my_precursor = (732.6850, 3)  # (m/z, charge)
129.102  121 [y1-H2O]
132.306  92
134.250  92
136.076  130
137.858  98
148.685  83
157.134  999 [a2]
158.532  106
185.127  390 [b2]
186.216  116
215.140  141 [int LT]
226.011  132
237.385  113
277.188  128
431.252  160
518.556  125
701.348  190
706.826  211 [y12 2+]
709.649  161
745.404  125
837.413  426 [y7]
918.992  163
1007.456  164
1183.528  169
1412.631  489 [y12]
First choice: ALEEDLLTEDMVSC(cam)DVTKK, 60%
Measured neutral mass: 2195.033 Da

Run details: The study's record names Spodoptera frugiperda and Trichoplusia ni. The sample: strain: High Five; material: cells; extract: tryptic peptides, high pH reversed-phase prefractionated; method: MaxQuant Andromeda peak list, HCD FTMS. Proteins were cut into peptides with trypsin. Fragment m/z values are singly charged equivalents where a charge could be assigned, and as recorded otherwise.